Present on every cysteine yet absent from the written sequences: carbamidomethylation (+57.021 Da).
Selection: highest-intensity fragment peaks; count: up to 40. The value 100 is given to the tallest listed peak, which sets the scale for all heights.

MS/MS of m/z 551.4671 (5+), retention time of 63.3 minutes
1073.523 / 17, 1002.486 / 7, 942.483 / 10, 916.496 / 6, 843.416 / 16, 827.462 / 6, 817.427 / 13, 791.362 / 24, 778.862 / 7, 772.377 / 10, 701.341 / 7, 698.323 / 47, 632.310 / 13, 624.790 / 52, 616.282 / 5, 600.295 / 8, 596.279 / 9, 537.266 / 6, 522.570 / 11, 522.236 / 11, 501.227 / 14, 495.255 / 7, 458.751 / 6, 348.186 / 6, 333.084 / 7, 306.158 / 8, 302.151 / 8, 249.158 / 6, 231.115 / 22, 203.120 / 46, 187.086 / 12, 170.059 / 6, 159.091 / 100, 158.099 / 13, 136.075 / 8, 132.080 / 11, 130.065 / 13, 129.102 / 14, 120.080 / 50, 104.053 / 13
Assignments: {"y3 +NSK": 348.186, "y4 +F": 495.255, "y5 +H": 632.310, "y7 +GK": 817.427, "y8 +V": 916.496, "y8^2+": 458.751, "y10^2+ +CD": 596.279, "y11^2+ +G": 624.790, "y12^2+ +F": 698.323, "y13^2+ +W": 791.362, "b2 +MV": 231.115, "b3 +A": 302.151, "b10": 1002.486, "b11 +A": 1073.523, "b11^2+": 537.266, "y1-H2O": 129.102, "y11-NH3^2+": 616.282, "a2": 203.120, "internal GCD": 333.084, "imm. M": 104.053, "imm. F": 120.080, "imm. W": 159.091}
Possible peptides:
#1 MVAASIKDGEAVWFGCDVGKHFNSK [0.99]
Mods: only the fixed ones; Species: Homo sapiens; Neutral mass: 2752.299 Da; Order not shown by the fragments: M1-V2, A4-E10, C16-D17, G19-K20, N23-K25

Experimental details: Taxon: Homo sapiens. Conditions of this sample: extract: whole proteome; method: triplex SILAC (light/medium/heavy), basic reversed-phase fractionation, Q Exactive; silac mix: light lenalidomide 1 uM, medium lenalidomide 10 uM, heavy DMSO; fraction: 21. The proteins had been digested by trypsin. The technique used to fragment the peptides was HCD.